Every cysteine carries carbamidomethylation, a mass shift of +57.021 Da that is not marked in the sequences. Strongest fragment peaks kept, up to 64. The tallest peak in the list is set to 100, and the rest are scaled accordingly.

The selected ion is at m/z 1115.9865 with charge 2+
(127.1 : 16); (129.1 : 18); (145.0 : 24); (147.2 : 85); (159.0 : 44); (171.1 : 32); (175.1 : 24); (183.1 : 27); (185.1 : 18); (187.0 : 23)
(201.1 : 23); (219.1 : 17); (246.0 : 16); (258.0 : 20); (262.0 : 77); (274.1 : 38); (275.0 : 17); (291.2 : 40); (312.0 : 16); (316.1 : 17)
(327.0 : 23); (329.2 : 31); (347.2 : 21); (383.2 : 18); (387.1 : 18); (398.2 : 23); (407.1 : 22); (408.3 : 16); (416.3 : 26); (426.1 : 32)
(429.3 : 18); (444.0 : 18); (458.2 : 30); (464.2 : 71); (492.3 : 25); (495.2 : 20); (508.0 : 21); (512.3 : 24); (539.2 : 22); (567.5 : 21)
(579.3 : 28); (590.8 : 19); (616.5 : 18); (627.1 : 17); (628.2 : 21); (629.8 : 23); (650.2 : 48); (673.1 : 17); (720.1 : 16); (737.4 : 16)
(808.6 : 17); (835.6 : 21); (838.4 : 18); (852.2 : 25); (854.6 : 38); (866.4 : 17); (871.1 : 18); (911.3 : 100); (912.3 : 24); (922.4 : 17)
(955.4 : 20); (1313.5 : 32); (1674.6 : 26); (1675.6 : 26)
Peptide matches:
#1 VASWLSCNSVSEGGFADSDSR 99%
Calculated monoisotopic mass: 2229.9597 Da
Matched intensity: 37%
Backbone bonds with an ion: 10 of 20
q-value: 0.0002
Protein match: Histone-lysine N-methyltransferase SETDB1 (Setdb1, O88974)
Location: 998-1018
Neutral mass: 2229.958 Da
Residues whose order the peaks leave open: V1-A2, W4-L5, S6-N8, S9-E12, G13-F15, S18-D19
Annotation: 159.0 is immonium W, 171.1 is b2, 175.1 is y1, 258.0 is b3, 262.0 is y2, 416.3 is a4, 426.1 is b4-18, 464.2 is y4, 539.2 is b5-18, 579.3 is y5, 650.2 is y6, 911.3 is y9, 912.3 is y9+i, 1313.5 is y13, 1674.6 is y16, 1675.6 is y16+i

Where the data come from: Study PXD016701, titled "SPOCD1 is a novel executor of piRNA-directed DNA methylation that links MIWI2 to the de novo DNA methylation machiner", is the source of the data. Taxon: Mus musculus. Recorded for this sample: material: foetal testis; time: embryonic day 16.5; genotype: Spocd1 HA-tagged (Spocd1HA/+); treatment: benzonase; extract: anti-HA immunoprecipitation. Protease for the digest: trypsin. Fragmentation by HCD; spectra measured on Orbitrap Fusion Lumos. Fragment tolerance: 0.5 m/z.